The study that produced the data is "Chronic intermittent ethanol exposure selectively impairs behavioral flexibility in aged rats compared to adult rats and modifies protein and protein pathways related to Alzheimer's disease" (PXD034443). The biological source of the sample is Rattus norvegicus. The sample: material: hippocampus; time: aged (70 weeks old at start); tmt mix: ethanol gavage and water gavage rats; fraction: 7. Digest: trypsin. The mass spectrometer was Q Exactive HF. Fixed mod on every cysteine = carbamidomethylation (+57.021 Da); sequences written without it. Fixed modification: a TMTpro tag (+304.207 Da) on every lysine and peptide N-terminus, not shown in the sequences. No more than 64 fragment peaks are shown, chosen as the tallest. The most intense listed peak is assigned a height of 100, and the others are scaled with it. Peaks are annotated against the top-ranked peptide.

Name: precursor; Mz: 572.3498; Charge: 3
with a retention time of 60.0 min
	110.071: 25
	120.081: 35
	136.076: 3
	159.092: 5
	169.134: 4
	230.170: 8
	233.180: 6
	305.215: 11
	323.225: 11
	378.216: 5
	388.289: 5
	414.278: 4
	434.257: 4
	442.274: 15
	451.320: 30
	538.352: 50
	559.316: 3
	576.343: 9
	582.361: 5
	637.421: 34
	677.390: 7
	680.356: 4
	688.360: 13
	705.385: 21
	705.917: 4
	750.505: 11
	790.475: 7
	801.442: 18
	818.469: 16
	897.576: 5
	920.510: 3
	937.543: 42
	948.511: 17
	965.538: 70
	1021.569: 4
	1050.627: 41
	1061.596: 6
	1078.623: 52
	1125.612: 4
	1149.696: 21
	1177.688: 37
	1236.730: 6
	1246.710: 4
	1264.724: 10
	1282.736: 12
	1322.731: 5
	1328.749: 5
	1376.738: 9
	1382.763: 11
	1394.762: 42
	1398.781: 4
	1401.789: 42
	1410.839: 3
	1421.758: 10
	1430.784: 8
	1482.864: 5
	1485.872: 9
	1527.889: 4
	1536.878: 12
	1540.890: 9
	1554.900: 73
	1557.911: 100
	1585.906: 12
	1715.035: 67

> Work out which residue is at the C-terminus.
Lysine [K].

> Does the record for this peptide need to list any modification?
No, none.

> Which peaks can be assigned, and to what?
451.320 → y1 +K
538.352 → y2 +S
637.421 → y3 +V
750.505 → y4 +I
897.576 → y5 +F
576.343 → b2 +RD
705.385 → b3 +E
818.469 → b4 +L
965.538 → b5 +F
1078.623 → b6 +I
1177.688 → b7 +V
1264.724 → b8 +S
559.316 → b2-NH3
688.360 → b3-NH3
801.442 → b4-NH3
948.511 → b5-NH3
1061.596 → b6-NH3
1246.710 → b8-H2O
677.390 → a3
790.475 → a4
937.543 → a5
1050.627 → a6
1149.696 → a7
1236.730 → a8
1715.035 → parent
120.081 → F immonium
305.215 → tag ion

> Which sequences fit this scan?
RDELFIVSK, almost certain